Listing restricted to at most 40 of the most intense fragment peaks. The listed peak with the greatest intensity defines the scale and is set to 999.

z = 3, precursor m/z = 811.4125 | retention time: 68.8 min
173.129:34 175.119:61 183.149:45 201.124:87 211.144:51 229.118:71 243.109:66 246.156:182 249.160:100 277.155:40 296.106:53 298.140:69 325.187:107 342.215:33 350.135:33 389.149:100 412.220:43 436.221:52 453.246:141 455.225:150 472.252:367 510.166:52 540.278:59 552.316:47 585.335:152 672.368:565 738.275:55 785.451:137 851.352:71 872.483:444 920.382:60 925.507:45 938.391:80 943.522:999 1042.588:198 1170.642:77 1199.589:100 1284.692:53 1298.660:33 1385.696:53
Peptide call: VEC(cam)YGELSPLNQVASISIPEAR
How sure: almost certain, 99%
PTMs: carbamidomethylation on C3
Calculated monoisotopic mass: 2431.2053 Da
Error: +4.2 ppm
Share of listed intensity explained: 89%
Cleavages seen: 16 of 21
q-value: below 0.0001
Neutral mass: 2431.216 Da
Peak identities: 175.119 y1; 183.149 int PL-CO; 201.124 a2; 211.144 int PL; 229.118 b2; 243.109 int NQ; 246.156 y2; 298.140 int PEA; 325.187 int PLN; 350.135 int YGE; 389.149 b3; 412.220 int SPLN; 453.246 int PLNQ; 455.225 y4-NH3; 472.252 y4; 510.166 int EC(cam)YG; 552.316 int PLNQV; 585.335 y5; 672.368 y6; 738.275 b6; 785.451 y7; 851.352 b7; 872.483 y8; 920.382 b8-H2O; 925.507 y9-H2O; 938.391 b8; 943.522 y9; 1042.588 y10; 1170.642 y11; 1284.692 y12

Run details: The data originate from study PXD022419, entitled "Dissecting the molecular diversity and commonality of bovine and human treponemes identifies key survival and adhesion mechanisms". Sample conditions: organism: Treponema phagedenis; material: cell pellet. Digest: trypsin. What were the spectra measured on? Q Exactive.